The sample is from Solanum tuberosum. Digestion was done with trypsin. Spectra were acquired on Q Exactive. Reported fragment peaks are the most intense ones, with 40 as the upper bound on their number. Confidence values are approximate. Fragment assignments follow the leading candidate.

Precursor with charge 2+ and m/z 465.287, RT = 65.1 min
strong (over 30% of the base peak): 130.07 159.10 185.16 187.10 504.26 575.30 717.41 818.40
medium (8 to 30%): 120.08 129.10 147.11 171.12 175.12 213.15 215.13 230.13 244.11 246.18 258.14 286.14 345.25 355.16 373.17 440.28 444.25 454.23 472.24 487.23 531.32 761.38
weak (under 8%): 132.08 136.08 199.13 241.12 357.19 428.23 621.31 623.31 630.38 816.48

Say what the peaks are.
y1 at 147.11, y2 at 246.18, y3 at 345.25, y5 at 531.32, y6 at 630.38, y7 at 717.41, y8 at 816.48, y1-18 at 129.10, a2 at 185.16, int SVAD at 373.17

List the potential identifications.
- LVSVADVVK (0.99)

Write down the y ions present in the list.
y1, y2, y3, y5, y6, y7 and y8.

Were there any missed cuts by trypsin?
There are none.

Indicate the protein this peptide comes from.
Phosphoglucomutase, chloroplastic (PGMP, Q9M4G5), residues 481 to 489; number of other genes with the same peptide: 1.